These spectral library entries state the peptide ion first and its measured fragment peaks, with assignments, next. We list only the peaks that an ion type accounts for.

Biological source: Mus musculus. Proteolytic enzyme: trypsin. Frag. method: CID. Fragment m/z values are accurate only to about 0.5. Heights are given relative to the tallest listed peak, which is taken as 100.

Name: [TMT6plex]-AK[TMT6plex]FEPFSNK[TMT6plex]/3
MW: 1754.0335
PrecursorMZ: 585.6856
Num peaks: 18
329.73 2 b2 2+
376.34 3 y1
403.39 9 b3 2+
411.29 4 y5 2+
467.93 100 b4 2+
490.31 4 y2
516.47 8 b5 2+
577.30 11 y3
578.40 2 y3 iso1
579.94 22 precursor-H2O 3+
590.13 5 b6 2+
633.26 2 b7 2+
724.32 3 y4
728.15 4 y8 2+
821.35 33 y5
822.45 17 y5 iso1
934.42 5 b4
935.46 2 b4 iso1
Match probability: 99%

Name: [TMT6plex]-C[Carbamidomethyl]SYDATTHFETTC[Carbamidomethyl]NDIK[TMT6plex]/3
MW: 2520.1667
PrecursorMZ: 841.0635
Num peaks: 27
376.23 23 y1
489.24 36 y2
583.50 41 b8 2+
604.30 11 y3
657.02 48 b9 2+
718.21 18 y4
721.53 100 b10 2+
747.57 24 y10 2+
755.09 32 b4
756.12 14 b4 iso1
772.01 40 b11 2+
822.61 15 b12 2+
835.21 25 precursor-H2O 3+
878.21 24 y5
879.22 15 y5 iso1
884.13 34 y13 2+
959.63 16 b14 2+
979.23 27 y6
1010.13 12 b7-H2O
1017.26 80 b15 2+
1028.17 19 b7
1073.45 27 b16 2+
1080.29 26 y7
1081.31 21 y7 iso1
1209.37 27 y8
1210.33 16 y8 iso1
1356.37 11 y9
Match probability: 99%